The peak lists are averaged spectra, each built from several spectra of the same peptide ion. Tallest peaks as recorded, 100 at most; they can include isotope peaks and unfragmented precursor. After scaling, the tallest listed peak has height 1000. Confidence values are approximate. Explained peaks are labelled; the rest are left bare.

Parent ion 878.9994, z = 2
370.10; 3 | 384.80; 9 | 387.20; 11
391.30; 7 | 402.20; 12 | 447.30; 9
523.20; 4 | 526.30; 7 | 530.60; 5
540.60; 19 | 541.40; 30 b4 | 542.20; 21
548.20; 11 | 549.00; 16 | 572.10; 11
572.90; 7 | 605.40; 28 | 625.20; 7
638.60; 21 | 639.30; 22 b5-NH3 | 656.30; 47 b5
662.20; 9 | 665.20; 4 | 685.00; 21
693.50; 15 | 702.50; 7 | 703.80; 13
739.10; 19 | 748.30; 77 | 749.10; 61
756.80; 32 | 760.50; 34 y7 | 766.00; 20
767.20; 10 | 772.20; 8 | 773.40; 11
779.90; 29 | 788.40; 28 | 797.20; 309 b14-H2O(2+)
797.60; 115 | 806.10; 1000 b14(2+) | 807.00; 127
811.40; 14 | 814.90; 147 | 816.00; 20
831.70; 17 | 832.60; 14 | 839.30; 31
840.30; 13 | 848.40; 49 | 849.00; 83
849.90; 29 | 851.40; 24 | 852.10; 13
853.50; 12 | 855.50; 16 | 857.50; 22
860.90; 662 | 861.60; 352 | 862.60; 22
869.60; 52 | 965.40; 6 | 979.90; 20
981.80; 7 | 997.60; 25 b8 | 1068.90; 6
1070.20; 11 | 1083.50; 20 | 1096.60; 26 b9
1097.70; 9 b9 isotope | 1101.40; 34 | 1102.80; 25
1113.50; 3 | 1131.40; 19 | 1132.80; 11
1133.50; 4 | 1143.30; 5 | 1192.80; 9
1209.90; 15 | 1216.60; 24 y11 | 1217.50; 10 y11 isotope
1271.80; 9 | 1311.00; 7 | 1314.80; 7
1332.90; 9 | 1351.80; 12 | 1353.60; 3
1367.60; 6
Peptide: IRRDDEVIVLTGKDK
Chance of being right: 99%
PTMs: none | Chemical formula: C75H133N23O25 | Theoretical neutral mass: 1755.9843 Da | Taxon: Escherichia coli

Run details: Organism(s): Escherichia coli. Peptides were fragmented with CID. Fragment tolerance: 0.5 m/z.